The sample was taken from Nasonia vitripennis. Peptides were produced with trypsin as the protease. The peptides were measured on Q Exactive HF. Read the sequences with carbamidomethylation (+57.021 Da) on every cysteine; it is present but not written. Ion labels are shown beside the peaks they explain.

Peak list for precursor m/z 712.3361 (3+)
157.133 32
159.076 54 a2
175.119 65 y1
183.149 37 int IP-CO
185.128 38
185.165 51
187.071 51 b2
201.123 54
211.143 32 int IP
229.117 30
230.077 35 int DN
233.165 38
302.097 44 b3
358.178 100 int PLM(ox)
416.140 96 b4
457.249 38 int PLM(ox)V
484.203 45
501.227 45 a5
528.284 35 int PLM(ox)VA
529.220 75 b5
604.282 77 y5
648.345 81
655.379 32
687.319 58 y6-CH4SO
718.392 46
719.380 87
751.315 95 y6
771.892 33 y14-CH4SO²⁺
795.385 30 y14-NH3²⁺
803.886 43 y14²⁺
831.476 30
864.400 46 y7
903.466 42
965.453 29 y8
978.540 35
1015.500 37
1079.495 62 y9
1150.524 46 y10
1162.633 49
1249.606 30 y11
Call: DADNIPLM(ox)VANTLM(ox)GAWDR
Confidence: secure
Modified residues: oxidation on M8 and oxidation on M14 | Calculated monoisotopic mass: 2133.9823 Da | Error: +1.9 ppm | Bond coverage: 12 of 18 | Precursor neutral mass: 2133.986 Da